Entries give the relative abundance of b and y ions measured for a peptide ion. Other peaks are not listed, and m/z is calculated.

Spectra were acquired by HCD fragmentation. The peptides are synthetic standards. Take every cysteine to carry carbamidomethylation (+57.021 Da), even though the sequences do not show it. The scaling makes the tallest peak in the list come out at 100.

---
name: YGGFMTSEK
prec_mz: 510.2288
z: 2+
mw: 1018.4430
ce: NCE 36
masses: [147.11, 221.09, 276.16, 278.11, 363.19, 464.24, 595.28, 742.34, 799.37, 856.39]
heights: [24, 48, 13, 28, 53, 58, 39, 13, 40, 100]
assignment: ["y1", "b2", "y2", "b3", "y3", "y4", "y5", "y6", "y7", "y8"]

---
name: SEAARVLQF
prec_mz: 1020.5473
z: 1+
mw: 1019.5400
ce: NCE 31
masses: [288.12, 515.26, 727.41, 804.47, 855.47]
heights: [36, 57, 25, 100, 67]
assignment: ["b3", "b5", "b7", "y7", "b8"]

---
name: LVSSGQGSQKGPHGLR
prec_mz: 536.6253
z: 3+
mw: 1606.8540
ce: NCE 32
masses: [175.12, 213.16, 288.20, 300.19, 318.68, 345.22, 382.73, 490.28, 518.79, 579.34, 582.82, 611.33, 636.36, 654.84, 698.36, 747.89, 764.45, 892.51, 979.54, 1036.56]
heights: [3, 13, 1, 2, 1, 3, 1, 1, 6, 3, 2, 11, 10, 12, 100, 11, 3, 1, 1, 3]
assignment: ["y1", "b2", "y2", "b3", "y6^2", "y3", "y7^2", "y9^2", "y10^2", "y5", "y11^2", "y12^2", "y6", "y13^2", "y14^2", "y15^2", "y7", "y8", "y9", "y10"]

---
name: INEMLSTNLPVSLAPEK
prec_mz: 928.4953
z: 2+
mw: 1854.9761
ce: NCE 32
masses: [147.11, 228.13, 276.16, 357.18, 373.21, 444.25, 488.22, 557.33, 601.30, 644.36, 688.33, 743.43, 789.38, 840.48, 903.42, 953.57, 1016.51, 1067.61, 1168.66, 1212.63, 1255.69, 1299.66, 1368.77, 1412.75, 1499.81, 1628.86]
heights: [9, 46, 6, 96, 100, 53, 35, 10, 9, 34, 2, 3, 4, 98, 6, 23, 10, 27, 28, 6, 83, 11, 37, 3, 13, 5]
assignment: ["y1", "b2", "y2", "b3", "y3", "y4", "b4", "y5", "b5", "y6", "b6", "y7", "b7", "y8", "b8", "y9", "b9", "y10", "y11", "b11", "y12", "b12", "y13", "b13", "y14", "y15"]

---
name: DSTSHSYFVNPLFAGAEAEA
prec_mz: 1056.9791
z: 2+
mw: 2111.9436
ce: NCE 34
masses: [219.10, 290.13, 528.20, 547.24, 569.74, 615.24, 618.27, 618.27, 674.81, 748.35, 765.34, 778.30, 783.86, 812.38, 925.37, 975.48, 1024.44, 1138.48, 1235.53, 1348.62]
heights: [12, 15, 21, 13, 47, 43, 87, 87, 36, 23, 10, 38, 8, 14, 67, 9, 70, 100, 10, 19]
assignment: ["y2", "y3", "b5", "y6", "b10^2", "b6", "b11^2", "y7", "b12^2", "b13^2", "y8", "b7", "b14^2", "b15^2", "b8", "y10", "b9", "b10", "b11", "b12"]

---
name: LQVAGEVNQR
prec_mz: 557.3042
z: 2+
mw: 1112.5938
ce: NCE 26
masses: [175.12, 242.15, 303.18, 341.22, 387.20, 412.26, 417.22, 436.73, 469.28, 500.76, 516.29, 598.32, 645.33, 697.39, 702.35, 773.39, 872.46, 1000.52]
heights: [2, 79, 1, 23, 1, 6, 6, 4, 1, 6, 8, 2, 5, 1, 39, 65, 100, 1]
assignment: ["y1", "b2", "y2", "b3", "y7^2", "b4", "y3", "y8^2", "b5", "y9^2", "y4", "b6", "y5", "b7", "y6", "y7", "y8", "y9"]

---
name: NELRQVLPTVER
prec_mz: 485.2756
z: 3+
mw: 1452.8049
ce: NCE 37
masses: [175.12, 244.09, 257.14, 301.17, 304.16, 321.17, 357.18, 357.71, 370.71, 403.23, 471.27, 504.28, 513.28, 549.32, 601.33, 605.87, 640.35, 641.34, 670.39, 714.41, 740.40, 813.48, 853.49, 941.54]
heights: [19, 5, 1, 10, 3, 8, 1, 1, 1, 8, 1, 21, 12, 1, 100, 8, 1, 33, 2, 6, 26, 1, 4, 1]
assignment: ["y1", "b2", "b4^2", "y5^2", "y2", "b5^2", "b3", "y6^2", "b6^2", "y3", "y8^2", "y4", "b4", "y9^2", "y5", "y10^2", "b11^2", "b5", "y11^2", "y6", "b6", "y7", "b7", "y8"]